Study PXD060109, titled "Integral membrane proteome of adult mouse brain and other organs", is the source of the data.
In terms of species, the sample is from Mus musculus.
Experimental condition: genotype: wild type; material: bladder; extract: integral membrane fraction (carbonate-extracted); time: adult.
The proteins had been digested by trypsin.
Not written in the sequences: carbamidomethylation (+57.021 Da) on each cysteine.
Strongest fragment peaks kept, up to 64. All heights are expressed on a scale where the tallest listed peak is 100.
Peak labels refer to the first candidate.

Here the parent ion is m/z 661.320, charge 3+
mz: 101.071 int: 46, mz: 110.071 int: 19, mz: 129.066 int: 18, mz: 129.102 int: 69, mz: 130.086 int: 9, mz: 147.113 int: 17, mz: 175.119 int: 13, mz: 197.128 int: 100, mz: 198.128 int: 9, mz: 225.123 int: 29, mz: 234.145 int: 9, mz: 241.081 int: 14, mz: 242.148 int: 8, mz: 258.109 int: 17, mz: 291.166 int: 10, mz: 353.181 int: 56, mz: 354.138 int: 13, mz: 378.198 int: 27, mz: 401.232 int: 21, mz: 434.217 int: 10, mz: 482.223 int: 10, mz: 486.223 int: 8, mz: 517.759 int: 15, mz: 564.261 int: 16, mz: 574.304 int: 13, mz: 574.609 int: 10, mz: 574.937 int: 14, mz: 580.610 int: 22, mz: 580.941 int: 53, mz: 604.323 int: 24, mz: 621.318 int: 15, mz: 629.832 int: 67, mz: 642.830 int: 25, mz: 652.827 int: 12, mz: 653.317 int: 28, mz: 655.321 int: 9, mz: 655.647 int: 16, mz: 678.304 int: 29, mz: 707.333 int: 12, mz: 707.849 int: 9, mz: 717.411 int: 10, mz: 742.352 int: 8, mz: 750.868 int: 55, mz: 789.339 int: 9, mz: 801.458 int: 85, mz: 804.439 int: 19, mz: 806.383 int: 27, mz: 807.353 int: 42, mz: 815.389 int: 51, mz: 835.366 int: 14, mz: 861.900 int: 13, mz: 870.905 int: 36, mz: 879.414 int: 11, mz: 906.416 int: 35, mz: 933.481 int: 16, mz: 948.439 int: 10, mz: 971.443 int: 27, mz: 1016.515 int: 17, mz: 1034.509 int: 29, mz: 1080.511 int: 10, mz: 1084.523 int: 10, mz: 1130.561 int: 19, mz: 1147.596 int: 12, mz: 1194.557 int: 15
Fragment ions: 101.071 (imm. Q), 110.071 (imm. H), 129.102 (y1-H2O), 130.086 (y1-NH3), 147.113 (y1), 197.128 (a2), 225.123 (b2), 234.145 (y2), 242.148 (internal-IQ), 258.109 (internal-QE), 291.166 (y3), 353.181 (b3), 354.138 (internal-SEH), 378.198 (y4), 482.223 (b4), 517.759 (y10^2+), 564.261 (y6), 574.304 (y11^2+), 642.830 (y12^2+), 652.827 (b11^2+), 655.321 (precursor-H2O^3+), 655.647 (precursor-NH3^3+), 678.304 (y7), 742.352 (y14-NH3^2+), 750.868 (y14^2+), 789.339 (y8-H2O), 806.383 (y15-H2O^2+), 807.353 (y8), 815.389 (y15^2+), 870.905 (y16-NH3^2+), 879.414 (y16^2+), 906.416 (y9), 948.439 (b8), 1034.509 (y10), 1130.561 (y11-NH3), 1147.596 (y11)
Best hit: [Gln->pyro-Glu]-QIQESEHIKVENGESGSK (99%)
Chemical formula: C82H132N24O33
Calculated mass: 1980.9389 Da
Bond coverage: 14 of 17
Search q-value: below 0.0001
Stretches of unproven order: Q1-I2, S5-E6, G13-E14
Looks chimeric with: KNM[Oxidation]ESIGLGMAR [z=2] - 175.119 (y1), 434.217 (y4), 604.323 (y6), 717.411 (y7), 804.439 (y8), 933.481 (y9), 1080.511 (y10), 1194.557 (y11)